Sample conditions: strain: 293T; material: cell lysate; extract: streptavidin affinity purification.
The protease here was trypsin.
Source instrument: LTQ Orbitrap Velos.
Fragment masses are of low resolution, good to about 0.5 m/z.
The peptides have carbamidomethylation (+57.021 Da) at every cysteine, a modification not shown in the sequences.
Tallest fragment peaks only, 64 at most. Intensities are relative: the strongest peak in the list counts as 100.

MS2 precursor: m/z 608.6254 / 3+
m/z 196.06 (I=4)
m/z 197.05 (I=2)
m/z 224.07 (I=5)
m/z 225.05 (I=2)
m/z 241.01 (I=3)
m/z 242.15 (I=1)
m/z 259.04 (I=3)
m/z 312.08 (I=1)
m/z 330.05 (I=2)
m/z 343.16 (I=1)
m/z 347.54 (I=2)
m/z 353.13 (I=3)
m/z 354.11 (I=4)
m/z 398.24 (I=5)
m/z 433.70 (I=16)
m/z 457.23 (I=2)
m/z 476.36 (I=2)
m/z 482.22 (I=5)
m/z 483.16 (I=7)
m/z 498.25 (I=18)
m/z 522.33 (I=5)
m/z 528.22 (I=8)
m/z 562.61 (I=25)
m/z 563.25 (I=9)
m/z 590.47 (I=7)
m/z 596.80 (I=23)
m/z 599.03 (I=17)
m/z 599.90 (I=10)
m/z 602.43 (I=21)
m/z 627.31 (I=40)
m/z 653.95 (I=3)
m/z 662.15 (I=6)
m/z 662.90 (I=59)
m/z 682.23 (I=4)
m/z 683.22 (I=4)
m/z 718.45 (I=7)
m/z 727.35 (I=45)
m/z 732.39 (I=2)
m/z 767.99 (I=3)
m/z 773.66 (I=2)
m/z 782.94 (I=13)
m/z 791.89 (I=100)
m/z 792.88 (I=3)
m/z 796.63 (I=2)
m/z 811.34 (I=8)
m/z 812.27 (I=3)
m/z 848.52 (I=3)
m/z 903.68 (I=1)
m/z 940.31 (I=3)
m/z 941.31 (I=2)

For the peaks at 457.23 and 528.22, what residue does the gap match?
Gap 70.99: alanine (A), residue mass 71.04.

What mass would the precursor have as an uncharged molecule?
1822.854 Da [(m/z − 1.00728) × 3].

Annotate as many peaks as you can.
{"224.07": "b2-H2O+", "353.13": "b3-H2O+", "354.11": "b3-NH3+", "398.24": "y7++", "433.70": "y8++", "457.23": "y4+", "482.22": "b4-H2O+", "483.16": "b4-NH3+", "498.25": "y9++", "528.22": "y5+", "562.61": "y10++", "627.31": "y11++", "662.90": "y12++", "682.23": "b6-H2O+", "683.22": "b6-NH3+", "727.35": "y13++", "782.94": "y14-H2O++", "791.89": "y14++"}

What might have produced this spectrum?
QLEEAEEEATR[Label:13C(6)15N(4)]ANASR[Label:13C(6)15N(4)]
Confidence: 99%
Next best: n/a

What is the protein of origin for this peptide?
Myosin-10 (MYH10, P35580), residues 1885 to 1900.

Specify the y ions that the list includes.
y4, y5, y7, y8, y9, y10, y11, y12, y13 and y14.

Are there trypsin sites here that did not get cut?
No missed sites.

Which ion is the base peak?
The ion y14++ accounts for m/z 791.89: the last 14 residues (EEAEEEATRANASR), charge 2+.